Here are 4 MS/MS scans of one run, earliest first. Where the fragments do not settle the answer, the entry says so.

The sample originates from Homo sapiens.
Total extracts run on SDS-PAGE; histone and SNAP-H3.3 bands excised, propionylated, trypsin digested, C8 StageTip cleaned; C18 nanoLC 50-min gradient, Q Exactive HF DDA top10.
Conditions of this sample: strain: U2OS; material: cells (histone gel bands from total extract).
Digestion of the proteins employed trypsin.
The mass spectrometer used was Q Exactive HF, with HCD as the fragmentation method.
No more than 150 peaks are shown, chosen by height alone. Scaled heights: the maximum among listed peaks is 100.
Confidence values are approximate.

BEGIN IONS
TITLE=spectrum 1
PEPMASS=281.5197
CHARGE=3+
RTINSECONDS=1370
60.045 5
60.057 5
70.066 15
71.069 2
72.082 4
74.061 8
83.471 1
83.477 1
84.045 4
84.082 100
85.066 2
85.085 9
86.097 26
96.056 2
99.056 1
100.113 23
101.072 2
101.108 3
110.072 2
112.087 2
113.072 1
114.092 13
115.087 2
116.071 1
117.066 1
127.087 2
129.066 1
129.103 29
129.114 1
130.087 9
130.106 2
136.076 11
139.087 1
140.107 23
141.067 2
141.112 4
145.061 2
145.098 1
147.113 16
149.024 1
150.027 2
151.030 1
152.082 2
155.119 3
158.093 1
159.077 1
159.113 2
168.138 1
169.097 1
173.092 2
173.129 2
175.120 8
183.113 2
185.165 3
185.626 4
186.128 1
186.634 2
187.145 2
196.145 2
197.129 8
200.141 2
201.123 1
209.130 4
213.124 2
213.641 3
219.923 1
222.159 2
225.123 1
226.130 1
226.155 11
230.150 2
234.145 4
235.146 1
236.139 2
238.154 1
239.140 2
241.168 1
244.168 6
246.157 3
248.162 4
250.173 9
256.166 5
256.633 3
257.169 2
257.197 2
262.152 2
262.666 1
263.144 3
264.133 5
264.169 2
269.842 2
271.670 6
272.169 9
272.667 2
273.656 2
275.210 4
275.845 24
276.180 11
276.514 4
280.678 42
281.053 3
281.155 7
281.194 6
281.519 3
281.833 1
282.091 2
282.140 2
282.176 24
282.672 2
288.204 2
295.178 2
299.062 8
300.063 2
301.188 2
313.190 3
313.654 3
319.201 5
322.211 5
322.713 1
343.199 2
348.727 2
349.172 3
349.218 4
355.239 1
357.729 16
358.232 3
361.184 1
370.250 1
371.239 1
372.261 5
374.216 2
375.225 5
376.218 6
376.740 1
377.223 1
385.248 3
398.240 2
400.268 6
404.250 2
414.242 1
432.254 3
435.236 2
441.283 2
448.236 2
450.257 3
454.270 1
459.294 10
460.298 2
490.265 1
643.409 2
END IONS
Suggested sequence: KAK(+56.03)SPKK
Certainty: doubtful, 30%
Could also be: KASK(+56.03)PKK [doubtful, 15%]; K(+56.03)ASKPKK [doubtful, 15%]
Precursor neutral mass: 841.537 Da
Labelled peaks (best match): [(60.05, "imm. S"), (70.07, "imm. P"), (71.07, "imm. P 13C"), (74.06, "y1++"), (84.08, "imm. K-NH3"), (85.09, "imm. K-NH3 13C"), (101.11, "a1"), (129.10, "y1-H2O"), (130.09, "y1-NH3"), (130.11, "y1-H2O 13C"), (147.11, "y1"), (183.11, "b2-NH3"), (186.63, "y3++"), (200.14, "b2"), (230.15, "y4++"), (257.20, "y2-H2O"), (275.21, "y2"), (275.85, "parent-NH3+++"), (276.18, "parent-NH3+++ 13C"), (276.51, "parent-NH3+++ 13C2"), (281.52, "parent+++"), (295.18, "internal-SPK-H2O"), (313.19, "internal-SPK"), (322.21, "y5++"), (322.71, "y5++ 13C"), (343.20, "internal-AK(+56.03)S"), (348.73, "b6++"), (349.22, "y6-NH3++"), (355.24, "y3-NH3"), (357.73, "y6++"), (358.23, "y6++ 13C"), (372.26, "y3"), (441.28, "y4-H2O"), (454.27, "b4-NH3"), (459.29, "y4"), (460.30, "y4 13C"), (643.41, "y5")]

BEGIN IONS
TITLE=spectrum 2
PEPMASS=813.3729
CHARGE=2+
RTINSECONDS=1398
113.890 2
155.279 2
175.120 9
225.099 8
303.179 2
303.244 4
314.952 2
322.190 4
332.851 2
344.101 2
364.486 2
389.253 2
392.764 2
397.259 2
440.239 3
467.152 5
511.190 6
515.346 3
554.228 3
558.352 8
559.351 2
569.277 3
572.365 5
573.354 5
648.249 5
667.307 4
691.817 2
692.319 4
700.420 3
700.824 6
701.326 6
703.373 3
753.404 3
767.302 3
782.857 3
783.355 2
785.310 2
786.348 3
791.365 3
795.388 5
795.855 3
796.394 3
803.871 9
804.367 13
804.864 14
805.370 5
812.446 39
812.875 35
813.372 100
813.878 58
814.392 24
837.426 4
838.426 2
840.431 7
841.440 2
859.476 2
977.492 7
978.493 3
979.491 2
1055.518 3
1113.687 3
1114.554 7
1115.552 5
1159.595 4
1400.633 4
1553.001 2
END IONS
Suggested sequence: SHGNDHHSK(+56.03)EHQR via the M+1 peak
Certainty: fairly confident, 90%
Matched intensity: 66%
Cleavages seen: 9 of 12
Protein's organism: Homo sapiens
Precursor neutral mass: 1624.731 Da (M+1 peak)
Labelled peaks: [(175.12, "y1"), (225.10, "b2"), (303.18, "y2"), (440.24, "y3"), (511.19, "b5"), (569.28, "y4"), (648.25, "b6"), (691.82, "y11-H2O++"), (692.32, "y11-NH3++"), (700.82, "y11++"), (701.33, "y11++ 13C"), (753.40, "y5"), (767.30, "b7-H2O"), (785.31, "b7"), (803.87, "parent-H2O++"), (804.37, "parent-NH3++"), (804.86, "parent-NH3++ 13C"), (805.37, "parent-NH3++ 13C2"), (812.88, "parent++"), (813.37, "parent++ 13C"), (813.88, "parent++ 13C2"), (840.43, "y6"), (841.44, "y6 13C"), (977.49, "y7"), (978.49, "y7 13C"), (979.49, "y7 13C2"), (1114.55, "y8"), (1115.55, "y8 13C"), (1400.63, "y11")]

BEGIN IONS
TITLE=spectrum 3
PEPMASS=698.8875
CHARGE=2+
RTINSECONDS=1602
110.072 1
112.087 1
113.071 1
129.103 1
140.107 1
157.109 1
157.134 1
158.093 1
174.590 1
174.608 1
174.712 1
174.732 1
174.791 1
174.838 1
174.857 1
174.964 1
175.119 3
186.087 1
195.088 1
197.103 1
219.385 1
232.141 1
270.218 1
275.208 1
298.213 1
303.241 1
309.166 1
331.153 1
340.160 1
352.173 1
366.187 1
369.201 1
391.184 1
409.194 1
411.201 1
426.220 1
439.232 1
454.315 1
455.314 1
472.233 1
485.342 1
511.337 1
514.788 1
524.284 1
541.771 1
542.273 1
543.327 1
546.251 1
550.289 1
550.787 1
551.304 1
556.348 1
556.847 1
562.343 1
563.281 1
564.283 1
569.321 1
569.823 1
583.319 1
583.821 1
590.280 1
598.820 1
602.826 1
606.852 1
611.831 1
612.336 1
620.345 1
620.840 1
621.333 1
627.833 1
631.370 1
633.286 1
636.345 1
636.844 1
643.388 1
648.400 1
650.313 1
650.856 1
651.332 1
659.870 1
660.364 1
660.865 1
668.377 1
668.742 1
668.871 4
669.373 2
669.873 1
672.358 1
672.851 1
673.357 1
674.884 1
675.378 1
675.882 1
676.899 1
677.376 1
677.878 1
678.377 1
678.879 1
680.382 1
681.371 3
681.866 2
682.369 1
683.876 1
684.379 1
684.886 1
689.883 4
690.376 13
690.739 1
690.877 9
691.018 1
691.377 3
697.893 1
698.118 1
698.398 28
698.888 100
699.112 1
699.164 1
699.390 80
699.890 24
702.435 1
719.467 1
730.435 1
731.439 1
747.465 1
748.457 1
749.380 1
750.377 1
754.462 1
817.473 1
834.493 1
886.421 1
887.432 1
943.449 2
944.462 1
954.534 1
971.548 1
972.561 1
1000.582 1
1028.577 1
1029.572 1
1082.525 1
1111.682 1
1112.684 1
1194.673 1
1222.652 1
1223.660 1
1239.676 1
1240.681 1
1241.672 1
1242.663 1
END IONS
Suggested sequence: K(+56.03)LRGHVSHGHGR
Certainty: leaning, 65%
Could also be: (+56.03)-KLRGHVSHGHGR [doubtful, 15%]
Precursor neutral mass: 1395.760 Da
Labelled peaks (best match): [(110.07, "imm. H"), (112.09, "imm. R-NH3"), (157.11, "y1-H2O"), (157.13, "a1"), (158.09, "y1-NH3"), (175.12, "y1"), (195.09, "internal-GH"), (232.14, "y2"), (270.22, "a2"), (298.21, "b2"), (352.17, "y3-NH3"), (366.19, "y7-H2O++"), (369.20, "y3"), (409.19, "y4-NH3"), (426.22, "y4"), (454.32, "b3"), (455.31, "b3 13C"), (472.23, "y9++"), (511.34, "b4"), (514.79, "b9++"), (541.77, "y10-NH3++"), (542.27, "y10-NH3++ 13C"), (546.25, "y5-NH3"), (550.29, "y10++"), (550.79, "y10++ 13C"), (563.28, "y5"), (564.28, "y5 13C"), (583.32, "b10++"), (583.82, "b10++ 13C"), (602.83, "b11-H2O++"), (611.83, "b11++"), (612.34, "b11++ 13C"), (631.37, "b5-NH3"), (633.29, "y6-NH3"), (648.40, "b5"), (650.31, "y6"), (689.88, "parent-H2O++"), (690.38, "parent-NH3++"), (690.88, "parent-NH3++ 13C"), (691.38, "parent-NH3++ 13C2"), (698.89, "parent++"), (699.39, "parent++ 13C"), (699.89, "parent++ 13C2"), (719.47, "a6"), (730.44, "b6-NH3"), (747.47, "b6"), (749.38, "y7"), (750.38, "y7 13C"), (817.47, "b7-NH3"), (834.49, "b7"), (943.45, "y9"), (954.53, "b8-NH3"), (971.55, "b8"), (1000.58, "a9"), (1028.58, "b9"), (1029.57, "b9 13C"), (1082.53, "y10-NH3"), (1222.65, "b11"), (1223.66, "b11 13C")]

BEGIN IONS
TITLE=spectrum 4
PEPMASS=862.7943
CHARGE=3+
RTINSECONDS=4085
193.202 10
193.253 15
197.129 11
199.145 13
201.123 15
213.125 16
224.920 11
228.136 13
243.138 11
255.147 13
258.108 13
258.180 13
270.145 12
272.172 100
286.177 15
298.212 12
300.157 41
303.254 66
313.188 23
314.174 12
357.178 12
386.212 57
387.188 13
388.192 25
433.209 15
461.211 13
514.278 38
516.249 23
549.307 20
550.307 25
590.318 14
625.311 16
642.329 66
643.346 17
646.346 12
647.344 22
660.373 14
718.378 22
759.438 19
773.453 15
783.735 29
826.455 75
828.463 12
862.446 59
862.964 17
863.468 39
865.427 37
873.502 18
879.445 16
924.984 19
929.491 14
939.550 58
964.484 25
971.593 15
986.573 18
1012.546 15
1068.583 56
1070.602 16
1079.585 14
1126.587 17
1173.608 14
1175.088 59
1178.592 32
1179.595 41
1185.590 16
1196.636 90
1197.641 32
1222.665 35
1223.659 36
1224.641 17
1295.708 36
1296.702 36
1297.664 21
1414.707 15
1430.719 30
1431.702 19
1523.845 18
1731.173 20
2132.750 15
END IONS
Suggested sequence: DK(+56.03)SFLAM(+15.99)VVDIVQELK(+56.03)QQNPR
Certainty: fairly confident, 90%
Precursor error: +3.4 ppm
Matched intensity: 54%
Cleavages seen: 17 of 20
Protein's organism: Homo sapiens
Precursor neutral mass: 2585.361 Da
Labelled peaks: [(199.15, "internal-VV"), (228.14, "internal-VQ"), (255.15, "y2-NH3"), (258.11, "internal-QE"), (272.17, "y2"), (298.21, "internal-LK(+56.03)"), (300.16, "b2"), (313.19, "internal-K(+56.03)Q"), (314.17, "internal-VVD"), (357.18, "internal-VQE"), (386.21, "y3"), (387.19, "b3"), (433.21, "b7++"), (461.21, "internal-M(+15.99)VVD"), (514.28, "y4"), (516.25, "b4-H2O"), (590.32, "y9-NH3++"), (625.31, "y5-NH3"), (642.33, "y5"), (646.35, "b11++"), (647.34, "b5"), (718.38, "b6"), (826.46, "y6"), (865.43, "b7"), (939.55, "y7"), (964.48, "b8"), (1068.58, "y8"), (1178.59, "b10"), (1179.60, "y9-NH3"), (1196.64, "y9"), (1197.64, "y9 13C"), (1295.71, "y10"), (1296.70, "y10 13C"), (1523.85, "y12")]